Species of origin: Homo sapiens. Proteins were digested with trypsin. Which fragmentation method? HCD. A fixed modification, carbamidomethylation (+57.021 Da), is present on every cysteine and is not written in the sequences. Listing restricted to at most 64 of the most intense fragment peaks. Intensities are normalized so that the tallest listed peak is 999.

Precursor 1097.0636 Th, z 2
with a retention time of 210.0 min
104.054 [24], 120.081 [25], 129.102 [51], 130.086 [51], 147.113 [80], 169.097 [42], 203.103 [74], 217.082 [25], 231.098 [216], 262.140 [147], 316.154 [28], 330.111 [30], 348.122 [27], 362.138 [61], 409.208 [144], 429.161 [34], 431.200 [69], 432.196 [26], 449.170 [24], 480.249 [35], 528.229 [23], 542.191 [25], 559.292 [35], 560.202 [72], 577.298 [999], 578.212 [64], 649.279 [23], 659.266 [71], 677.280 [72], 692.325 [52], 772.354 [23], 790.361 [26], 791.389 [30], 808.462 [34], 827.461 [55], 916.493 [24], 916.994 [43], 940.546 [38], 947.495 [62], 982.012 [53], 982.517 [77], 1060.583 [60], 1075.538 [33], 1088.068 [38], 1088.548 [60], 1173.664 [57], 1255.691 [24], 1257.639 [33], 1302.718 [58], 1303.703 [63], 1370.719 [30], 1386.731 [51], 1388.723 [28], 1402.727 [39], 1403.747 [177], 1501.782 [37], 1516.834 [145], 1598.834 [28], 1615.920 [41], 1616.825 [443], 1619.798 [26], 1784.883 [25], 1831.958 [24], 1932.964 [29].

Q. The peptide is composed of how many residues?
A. Peptide length = 19 residues.

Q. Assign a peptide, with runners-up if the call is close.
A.
* TEMSEVLTEILRVDPAFDK 99%

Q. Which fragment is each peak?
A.
* 104.054 = Imm-M
* 120.081 = Imm-F
* 129.102 = y1-18
* 130.086 = y1-17
* 147.113 = y1
* 169.097 = int(PA)
* 203.103 = a2
* 217.082 = int(SE)
* 231.098 = b2
* 262.140 = y2
* 330.111 = int(EMS-18)
* 348.122 = int(EMS)
* 362.138 = b3
* 409.208 = y3
* 449.170 = b4
* 480.249 = y4
* 559.292 = y5-18
* 560.202 = b5-18
* 577.298 = y5
* 578.212 = b5
* 659.266 = b6-18
* 677.280 = b6
* 692.325 = y6
* 772.354 = b7-18
* 790.361 = b7
* 791.389 = y7
* 808.462 = y14(2+)
* 916.493 = y16(2+)
* 916.994 = y16(2+)+i
* 947.495 = y8
* 982.012 = y17(2+)
* 982.517 = y17(2+)+i
* 1060.583 = y9
* 1088.548 = precursor-17(2+)
* 1173.664 = y10
* 1302.718 = y11
* 1386.731 = y12-17
* 1402.727 = b12
* 1403.747 = y12
* 1501.782 = b13
* 1516.834 = y13
* 1615.920 = y14
* 1616.825 = b14
* 1831.958 = y16